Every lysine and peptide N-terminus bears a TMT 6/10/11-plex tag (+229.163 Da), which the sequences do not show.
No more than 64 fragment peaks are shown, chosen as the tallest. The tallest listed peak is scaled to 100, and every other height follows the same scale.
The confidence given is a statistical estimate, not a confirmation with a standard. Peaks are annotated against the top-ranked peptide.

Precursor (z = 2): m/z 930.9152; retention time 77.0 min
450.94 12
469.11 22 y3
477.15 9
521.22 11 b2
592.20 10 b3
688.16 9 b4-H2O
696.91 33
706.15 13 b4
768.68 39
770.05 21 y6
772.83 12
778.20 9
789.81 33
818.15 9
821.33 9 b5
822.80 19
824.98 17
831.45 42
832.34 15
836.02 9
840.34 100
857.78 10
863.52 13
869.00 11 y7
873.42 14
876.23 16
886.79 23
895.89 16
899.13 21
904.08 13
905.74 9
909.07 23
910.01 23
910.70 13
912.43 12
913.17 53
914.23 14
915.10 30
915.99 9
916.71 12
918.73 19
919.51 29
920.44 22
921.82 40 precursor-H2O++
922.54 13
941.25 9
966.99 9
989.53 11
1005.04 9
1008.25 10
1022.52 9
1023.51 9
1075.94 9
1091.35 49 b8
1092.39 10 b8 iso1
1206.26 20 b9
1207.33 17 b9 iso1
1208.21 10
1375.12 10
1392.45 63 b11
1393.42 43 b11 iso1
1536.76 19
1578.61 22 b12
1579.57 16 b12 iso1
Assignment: QYANDNGVDGEWTY, 99%
Chemical formula: C79[13C]4H114N19[15N]O29; Mass error: -0.4 ppm; Explained intensity: 30%; Source protein: Immunoglobulin G-binding protein G (spg, P06654); Location: 258-271; Precursor neutral mass: 1859.816 Da; Stretches of unproven order: Q1-Y2, N6-G7, G10-E11, T13-Y14

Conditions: The analysed material came from Homo sapiens. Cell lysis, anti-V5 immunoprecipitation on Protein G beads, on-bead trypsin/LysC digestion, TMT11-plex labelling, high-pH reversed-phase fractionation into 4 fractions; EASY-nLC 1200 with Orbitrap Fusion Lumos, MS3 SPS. The sample: strain: WM3918; material: melanoma cells; genotype: CRKL overexpression; extract: anti-V5 immunoprecipitation; multiplexed groups: V5-tagged CRKL bait (6 replicates) and untagged CRKL control (5 replicates). Cleaved with trypsin. Acquisition: CID on Orbitrap Fusion Lumos. MS2 resolution: low (0.5 m/z tolerance).